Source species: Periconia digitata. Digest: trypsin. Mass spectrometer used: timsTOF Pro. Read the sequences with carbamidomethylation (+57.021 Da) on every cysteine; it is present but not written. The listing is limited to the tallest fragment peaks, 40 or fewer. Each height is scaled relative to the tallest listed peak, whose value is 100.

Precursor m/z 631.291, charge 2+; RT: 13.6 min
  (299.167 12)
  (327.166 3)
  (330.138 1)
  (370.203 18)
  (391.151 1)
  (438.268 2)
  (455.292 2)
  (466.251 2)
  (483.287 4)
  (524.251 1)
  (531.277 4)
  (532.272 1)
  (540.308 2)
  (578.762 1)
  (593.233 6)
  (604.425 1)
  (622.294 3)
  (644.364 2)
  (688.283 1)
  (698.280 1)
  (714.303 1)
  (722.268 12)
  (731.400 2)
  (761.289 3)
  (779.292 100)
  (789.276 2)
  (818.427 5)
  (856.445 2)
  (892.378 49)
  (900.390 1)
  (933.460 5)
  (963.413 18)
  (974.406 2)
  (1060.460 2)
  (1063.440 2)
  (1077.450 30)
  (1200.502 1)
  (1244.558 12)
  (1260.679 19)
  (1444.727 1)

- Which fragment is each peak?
  593.233 -> y4, 722.268 -> y5 +E, 779.292 -> y6 +G, 892.378 -> y7 +I, 963.413 -> y8 +A, 1077.450 -> y9 +N, 299.167 -> b3 +AIN, 370.203 -> b4 +A, 483.287 -> b5 +I, 540.308 -> b6 +G, 761.289 -> y6-H2O, 455.292 -> a5, 622.294 -> prec-H2O++

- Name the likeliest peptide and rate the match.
  AINAIGEECER
Estimated probability: 99%
Other possibilities: none

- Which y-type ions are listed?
  y4, y5, y6, y7, y8 and y9.

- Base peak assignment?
  m/z 779.292 corresponds to y6, i.e. the last 6 residues (GEECER), charge 1+.

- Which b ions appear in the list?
  b3, b4, b5 and b6.

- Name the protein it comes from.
  FAD dependent oxidoreductase domain-containing protein (PDIGIT_LOCUS2574, A0A9W4U5C1), residues 165 to 175.